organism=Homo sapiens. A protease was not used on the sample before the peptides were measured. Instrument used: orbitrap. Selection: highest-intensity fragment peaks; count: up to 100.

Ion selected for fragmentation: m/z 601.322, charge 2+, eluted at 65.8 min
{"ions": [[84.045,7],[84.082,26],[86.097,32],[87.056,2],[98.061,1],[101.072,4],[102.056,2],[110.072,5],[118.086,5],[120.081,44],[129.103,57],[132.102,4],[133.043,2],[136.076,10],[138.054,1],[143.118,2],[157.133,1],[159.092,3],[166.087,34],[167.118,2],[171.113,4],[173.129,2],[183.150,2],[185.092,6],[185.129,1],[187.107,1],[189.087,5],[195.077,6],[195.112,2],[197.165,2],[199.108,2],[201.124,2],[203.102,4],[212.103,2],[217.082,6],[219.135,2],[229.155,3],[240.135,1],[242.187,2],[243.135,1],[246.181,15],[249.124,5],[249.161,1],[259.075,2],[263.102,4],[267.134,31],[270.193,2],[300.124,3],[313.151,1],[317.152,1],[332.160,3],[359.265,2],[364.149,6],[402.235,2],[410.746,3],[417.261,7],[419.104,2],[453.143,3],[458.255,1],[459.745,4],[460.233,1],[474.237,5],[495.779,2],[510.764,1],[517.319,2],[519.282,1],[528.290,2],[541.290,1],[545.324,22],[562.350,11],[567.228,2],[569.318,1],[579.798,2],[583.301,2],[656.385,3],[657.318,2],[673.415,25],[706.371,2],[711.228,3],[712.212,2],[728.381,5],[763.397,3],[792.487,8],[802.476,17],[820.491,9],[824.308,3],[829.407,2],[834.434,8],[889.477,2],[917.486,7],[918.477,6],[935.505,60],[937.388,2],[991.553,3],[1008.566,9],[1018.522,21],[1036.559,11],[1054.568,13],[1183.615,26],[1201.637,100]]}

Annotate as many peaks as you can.
1201.637: precursor; 935.505: b7; 120.081: Imm-F; 166.087: y1; 86.097: Imm-L/I; 267.134: y2; 84.082: Imm-K-NH3; 673.415: b5; 545.324: b4; 802.476: b6-H2O; 1036.559: b8; 820.491: b6; 1008.566: a8; 792.487: a6; 84.045: Imm-Q-NH3; 417.261: b3; 217.082: internal-DT; 364.149: y3-H2O; 918.477: b7-NH3; 249.124: y2-H2O; 189.087: internal-DT-CO; 263.102: internal-FD; 459.745: b7-NH3²⁺; 101.072: Imm-Q; 410.746: b6²⁺; 656.385: b5-NH3; 270.193: b2; 402.235: b6-NH3²⁺; 528.290: b4-NH3

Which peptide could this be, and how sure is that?
RLFQKFDTF (prob. 99%)

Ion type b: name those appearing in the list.
b2, b3, b4, b5, b6, b7 and b8.